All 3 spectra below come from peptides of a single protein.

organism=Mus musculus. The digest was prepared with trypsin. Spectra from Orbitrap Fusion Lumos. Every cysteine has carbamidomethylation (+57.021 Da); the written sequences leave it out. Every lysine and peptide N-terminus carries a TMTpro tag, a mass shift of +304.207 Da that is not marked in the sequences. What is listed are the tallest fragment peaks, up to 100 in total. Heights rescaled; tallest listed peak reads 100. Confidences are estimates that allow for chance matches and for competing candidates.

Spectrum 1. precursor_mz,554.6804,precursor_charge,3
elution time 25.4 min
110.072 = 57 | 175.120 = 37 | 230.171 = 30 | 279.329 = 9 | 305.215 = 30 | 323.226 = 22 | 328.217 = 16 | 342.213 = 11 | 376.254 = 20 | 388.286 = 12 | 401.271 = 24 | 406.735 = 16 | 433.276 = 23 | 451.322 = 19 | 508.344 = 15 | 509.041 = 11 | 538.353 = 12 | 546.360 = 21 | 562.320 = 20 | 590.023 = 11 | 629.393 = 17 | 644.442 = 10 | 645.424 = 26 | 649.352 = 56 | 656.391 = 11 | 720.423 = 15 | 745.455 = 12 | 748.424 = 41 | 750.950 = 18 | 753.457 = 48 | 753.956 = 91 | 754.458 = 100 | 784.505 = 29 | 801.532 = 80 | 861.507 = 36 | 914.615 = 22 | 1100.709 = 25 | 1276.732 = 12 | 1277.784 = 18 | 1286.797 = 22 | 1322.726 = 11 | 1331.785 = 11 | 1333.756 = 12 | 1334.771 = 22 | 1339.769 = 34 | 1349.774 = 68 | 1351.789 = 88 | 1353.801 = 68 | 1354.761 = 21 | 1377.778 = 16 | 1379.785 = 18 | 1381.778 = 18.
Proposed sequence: AGESVLPPKR, probability 0.99
Annotation: 175.120 is y1 | 305.215 is tag ion | 376.254 is b1 | 401.271 is y4++ | 433.276 is b2 | 562.320 is b3 | 649.352 is b4 | 720.423 is a5 | 748.424 is b5 | 784.505 is y4-NH3 | 801.532 is y4 | 861.507 is b6 | 914.615 is y5 | 1100.709 is y7

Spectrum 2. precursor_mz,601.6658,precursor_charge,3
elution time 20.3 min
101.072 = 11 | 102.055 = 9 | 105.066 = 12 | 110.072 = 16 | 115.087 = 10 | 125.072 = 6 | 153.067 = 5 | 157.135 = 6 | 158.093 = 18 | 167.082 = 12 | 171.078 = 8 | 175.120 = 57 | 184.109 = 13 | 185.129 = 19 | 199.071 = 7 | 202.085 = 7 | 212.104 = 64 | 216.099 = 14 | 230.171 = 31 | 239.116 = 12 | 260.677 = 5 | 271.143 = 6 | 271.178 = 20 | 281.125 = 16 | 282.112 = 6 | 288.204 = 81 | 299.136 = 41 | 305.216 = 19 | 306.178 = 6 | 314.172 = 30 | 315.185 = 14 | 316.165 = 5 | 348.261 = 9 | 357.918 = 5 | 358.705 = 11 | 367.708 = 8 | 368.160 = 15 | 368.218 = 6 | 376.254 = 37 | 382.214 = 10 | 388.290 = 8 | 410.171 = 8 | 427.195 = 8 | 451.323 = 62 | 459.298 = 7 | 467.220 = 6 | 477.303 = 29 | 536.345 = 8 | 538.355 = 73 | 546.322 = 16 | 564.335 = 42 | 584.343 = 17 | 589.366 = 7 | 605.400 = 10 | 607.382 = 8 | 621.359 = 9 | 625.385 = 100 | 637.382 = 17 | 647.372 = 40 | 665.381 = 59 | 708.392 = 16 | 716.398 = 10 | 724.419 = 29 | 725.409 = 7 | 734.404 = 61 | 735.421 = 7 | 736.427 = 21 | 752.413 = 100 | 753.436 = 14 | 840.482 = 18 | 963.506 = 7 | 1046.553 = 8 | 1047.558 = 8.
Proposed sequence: ATSTSPNSQSSK, probability 0.99
Annotation: 101.072 is immonium Q | 184.109 is internal-PN-CO | 202.085 is internal-NS | 212.104 is internal-PN | 216.099 is internal-SQ | 260.677 is y2-H2O++ | 281.125 is internal-SPN-H2O | 299.136 is internal-SPN | 305.216 is tag ion | 348.261 is a1 | 368.218 is y4-H2O++ | 376.254 is b1 | 427.195 is internal-PNSQ | 451.323 is y1 | 459.298 is b2-H2O | 477.303 is b2 | 536.345 is a3 | 538.355 is y2 | 546.322 is b3-H2O | 564.335 is b3 | 607.382 is y3-H2O | 625.385 is y3 | 647.372 is b4-H2O | 665.381 is b4 | 724.419 is a5 | 734.404 is b5-H2O | 736.427 is y4-NH3 | 752.413 is b5 | 753.436 is y4 | 840.482 is y5 | 963.506 is b7

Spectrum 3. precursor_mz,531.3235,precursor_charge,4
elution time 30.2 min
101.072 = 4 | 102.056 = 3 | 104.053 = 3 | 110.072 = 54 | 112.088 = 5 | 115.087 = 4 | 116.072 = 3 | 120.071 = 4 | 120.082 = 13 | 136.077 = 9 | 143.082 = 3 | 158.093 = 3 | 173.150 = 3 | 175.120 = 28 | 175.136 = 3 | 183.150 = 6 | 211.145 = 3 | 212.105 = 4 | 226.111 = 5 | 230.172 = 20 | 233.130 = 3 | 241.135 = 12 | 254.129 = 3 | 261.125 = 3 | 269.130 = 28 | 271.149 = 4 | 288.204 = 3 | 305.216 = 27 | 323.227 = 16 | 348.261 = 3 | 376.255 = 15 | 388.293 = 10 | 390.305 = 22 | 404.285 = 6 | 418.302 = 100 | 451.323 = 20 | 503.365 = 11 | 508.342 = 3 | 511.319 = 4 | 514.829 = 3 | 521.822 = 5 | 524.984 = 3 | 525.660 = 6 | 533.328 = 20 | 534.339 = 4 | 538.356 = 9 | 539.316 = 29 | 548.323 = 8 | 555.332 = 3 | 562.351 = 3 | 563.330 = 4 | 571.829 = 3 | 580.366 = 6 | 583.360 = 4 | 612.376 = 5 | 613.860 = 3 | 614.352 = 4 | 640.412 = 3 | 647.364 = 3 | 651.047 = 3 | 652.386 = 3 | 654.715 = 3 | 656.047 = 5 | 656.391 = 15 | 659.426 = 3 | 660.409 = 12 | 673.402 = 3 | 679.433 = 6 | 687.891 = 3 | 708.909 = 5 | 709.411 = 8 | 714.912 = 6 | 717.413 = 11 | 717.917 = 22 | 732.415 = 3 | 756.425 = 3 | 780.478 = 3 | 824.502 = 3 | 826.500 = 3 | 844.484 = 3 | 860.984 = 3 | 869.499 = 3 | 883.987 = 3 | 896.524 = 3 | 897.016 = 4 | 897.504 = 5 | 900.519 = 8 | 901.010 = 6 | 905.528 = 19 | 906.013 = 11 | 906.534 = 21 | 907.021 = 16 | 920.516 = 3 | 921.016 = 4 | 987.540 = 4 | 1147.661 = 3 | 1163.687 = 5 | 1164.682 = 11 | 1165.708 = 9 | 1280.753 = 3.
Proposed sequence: IDNRPLEKPYIR, probability 0.99
Annotation: 102.056 is immonium E | 112.088 is immonium R-NH3 | 136.077 is immonium Y | 158.093 is y1-NH3 | 175.120 is y1 | 288.204 is y2 | 305.216 is tag ion | 390.305 is a1 | 418.302 is b1 | 525.660 is b8+++ | 533.328 is b2 | 548.323 is y4 | 555.332 is y6++ | 571.829 is b7++ | 647.364 is b3 | 660.409 is y8++ | 844.484 is y11-NH3++ | 900.519 is b5

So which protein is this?
Protein PRRC2C (Prrc2c, Q3TLH4).